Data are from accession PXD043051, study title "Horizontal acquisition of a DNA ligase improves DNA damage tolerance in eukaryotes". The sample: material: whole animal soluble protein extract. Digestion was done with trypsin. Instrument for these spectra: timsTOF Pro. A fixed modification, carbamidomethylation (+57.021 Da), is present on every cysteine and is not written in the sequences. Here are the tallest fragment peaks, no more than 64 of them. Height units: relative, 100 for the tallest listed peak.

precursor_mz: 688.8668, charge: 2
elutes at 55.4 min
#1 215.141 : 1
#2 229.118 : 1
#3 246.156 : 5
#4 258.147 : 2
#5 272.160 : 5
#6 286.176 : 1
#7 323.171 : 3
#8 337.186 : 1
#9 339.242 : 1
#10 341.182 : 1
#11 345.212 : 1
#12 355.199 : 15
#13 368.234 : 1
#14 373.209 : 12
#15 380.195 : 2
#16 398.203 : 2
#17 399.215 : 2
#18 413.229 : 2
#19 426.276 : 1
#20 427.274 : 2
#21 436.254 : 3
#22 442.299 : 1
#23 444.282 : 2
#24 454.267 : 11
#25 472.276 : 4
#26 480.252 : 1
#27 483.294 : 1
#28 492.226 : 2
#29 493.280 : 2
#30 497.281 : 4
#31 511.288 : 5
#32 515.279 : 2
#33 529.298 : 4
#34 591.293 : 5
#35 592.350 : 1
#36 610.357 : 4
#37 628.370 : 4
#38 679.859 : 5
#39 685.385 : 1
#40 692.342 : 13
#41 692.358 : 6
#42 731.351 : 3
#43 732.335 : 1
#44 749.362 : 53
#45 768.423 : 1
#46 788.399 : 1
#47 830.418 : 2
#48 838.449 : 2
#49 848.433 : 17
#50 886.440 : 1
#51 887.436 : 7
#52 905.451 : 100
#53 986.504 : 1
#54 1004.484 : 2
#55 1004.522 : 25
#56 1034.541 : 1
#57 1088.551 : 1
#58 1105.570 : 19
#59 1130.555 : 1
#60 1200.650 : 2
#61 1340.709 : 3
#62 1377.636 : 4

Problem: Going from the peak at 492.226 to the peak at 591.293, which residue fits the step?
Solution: The gap amounts to 99.067; the matching residue is valine (V) at residue mass 99.068.

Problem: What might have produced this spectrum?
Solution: SALTVGVGTVMDAR [secure]

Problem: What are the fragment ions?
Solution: y2 246.156, y4 492.226, y5 591.293, y6 692.342, y7 749.362, y8 848.433, y9 905.451, y10 1004.522, y11 1105.570, b3 272.160, b4 373.209, b5 472.276, b6 529.298, b7 628.370, b8 685.385, y7-H2O 731.351, y7-NH3 732.335, y8-H2O 830.418, y9-H2O 887.436, y10-H2O 986.504, y11-NH3 1088.551, y12-H2O 1200.650, b4-H2O 355.199, b5-H2O 454.267, b6-H2O 511.288, b7-H2O 610.357, b9-H2O 768.423, a4 345.212, a5 444.282, p-H2O 2+ 679.859, internal LT 215.141, internal TVG 258.147, internal ALT 286.176

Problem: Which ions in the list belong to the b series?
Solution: b3, b4, b5, b6, b7 and b8.

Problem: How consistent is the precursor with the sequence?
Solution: By calculation the m/z is 688.8638, which means an error of +4.4 ppm.

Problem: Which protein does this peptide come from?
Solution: Glucosamine-6-phosphate isomerase (EDS130_LOCUS23731, A0A814U9C8, Adineta ricciae), residues 184 to 197 (other genes whose proteins hold it: 4).

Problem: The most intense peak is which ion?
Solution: That peak, m/z 905.451, is y9: the last 9 residues (GVGTVMDAR), charge 1+.